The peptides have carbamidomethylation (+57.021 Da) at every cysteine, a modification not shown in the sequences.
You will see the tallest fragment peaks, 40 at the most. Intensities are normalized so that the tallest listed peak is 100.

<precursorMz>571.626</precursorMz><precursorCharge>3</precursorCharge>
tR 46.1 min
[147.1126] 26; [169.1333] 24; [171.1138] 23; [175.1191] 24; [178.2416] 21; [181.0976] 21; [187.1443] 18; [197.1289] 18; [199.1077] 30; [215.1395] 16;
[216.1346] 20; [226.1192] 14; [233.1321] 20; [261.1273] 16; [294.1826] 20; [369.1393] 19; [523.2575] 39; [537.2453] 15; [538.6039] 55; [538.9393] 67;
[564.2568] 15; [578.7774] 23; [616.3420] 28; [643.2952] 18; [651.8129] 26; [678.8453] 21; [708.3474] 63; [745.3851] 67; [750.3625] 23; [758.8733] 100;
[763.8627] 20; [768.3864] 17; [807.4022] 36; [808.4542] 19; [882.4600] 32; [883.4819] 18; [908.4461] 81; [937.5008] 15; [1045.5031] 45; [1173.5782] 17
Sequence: VPTLEQHYEELQAR
Posterior probability: 99%
Next best: n/a
Theoretical neutral mass: 1711.8529 Da; Share of listed intensity explained: 72%; Bond coverage: 10 of 13; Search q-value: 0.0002; Protein match: Spectrin beta chain (Sptbn2, Q68FG2)
Assigned peaks:
758.87: y_12(2+)
908.45: y_7
745.39: y_6
538.94: y_13(3+) 13C
708.35: y_11(2+)
538.60: y_13(3+)
1045.50: y_8
523.26: y_8(2+)
807.40: y_13(2+)
199.11: int PT
616.34: y_5
651.81: y_10(2+)
169.13: a_2
175.12: y_1
750.36: y_12-NH3(2+)
578.78: y_9-NH3(2+)
171.11: int PT-CO
181.10: int PT-H2O
187.14: int TL-CO
643.30: y_10-NH3(2+)
197.13: b_2
1173.58: y_9
215.14: int TL

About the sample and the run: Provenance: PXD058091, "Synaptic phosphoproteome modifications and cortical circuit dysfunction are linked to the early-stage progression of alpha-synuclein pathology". The sample was taken from Mus musculus. Sample conditions: strain: C57; material: sensorimotor cortex homogenate; treatment: monomeric alpha-synuclein (control); time: 3 months post-injection; extract: phosphopeptide enrichment (PolyMAC). The peptides result from digestion with trypsin. Fragmentation: HCD; instrument: Orbitrap Fusion Lumos.